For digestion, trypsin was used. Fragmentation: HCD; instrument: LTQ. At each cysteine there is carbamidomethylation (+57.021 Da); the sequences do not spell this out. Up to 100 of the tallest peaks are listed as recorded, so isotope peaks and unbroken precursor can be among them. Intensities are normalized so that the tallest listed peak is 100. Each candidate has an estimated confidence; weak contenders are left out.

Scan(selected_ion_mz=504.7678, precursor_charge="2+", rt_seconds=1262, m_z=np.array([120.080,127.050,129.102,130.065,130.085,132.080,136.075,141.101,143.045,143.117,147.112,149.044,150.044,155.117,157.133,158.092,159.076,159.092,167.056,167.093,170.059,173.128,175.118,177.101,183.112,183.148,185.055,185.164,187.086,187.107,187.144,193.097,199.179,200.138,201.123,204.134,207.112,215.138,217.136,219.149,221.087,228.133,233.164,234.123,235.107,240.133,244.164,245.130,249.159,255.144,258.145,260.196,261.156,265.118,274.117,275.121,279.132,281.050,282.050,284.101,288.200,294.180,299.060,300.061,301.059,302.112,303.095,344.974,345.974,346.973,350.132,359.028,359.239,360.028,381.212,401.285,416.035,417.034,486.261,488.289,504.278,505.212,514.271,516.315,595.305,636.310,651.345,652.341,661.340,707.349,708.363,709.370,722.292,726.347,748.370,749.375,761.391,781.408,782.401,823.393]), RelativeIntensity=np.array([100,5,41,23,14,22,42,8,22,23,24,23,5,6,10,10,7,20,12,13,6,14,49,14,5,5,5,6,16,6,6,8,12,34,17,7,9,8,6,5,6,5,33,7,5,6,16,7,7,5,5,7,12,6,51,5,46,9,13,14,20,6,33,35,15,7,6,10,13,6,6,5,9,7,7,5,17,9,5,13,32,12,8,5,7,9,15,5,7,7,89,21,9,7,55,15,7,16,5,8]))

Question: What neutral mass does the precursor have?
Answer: The neutral mass is 1007.521 Da, from (m/z − 1.00728) × 2.

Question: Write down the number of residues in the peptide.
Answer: The peptide is 9 residues long.

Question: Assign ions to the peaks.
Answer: y1 +R 175.12 | y5 514.27 | y6 +F 661.34 | y7 +S 748.37 | b2 +FL 261.16 | y1-NH3 158.09 | y2-NH3 255.14 | a2 233.16 | immonium F 120.08 | y7 M+1 749.38

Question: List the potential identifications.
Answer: FLSFNAGPR
Confidence: very strong, 99%

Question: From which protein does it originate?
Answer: CYP96A8 (AXX17_At1g41730, A0A178WAP8), residues 453 to 461 (shared; other genes: 19).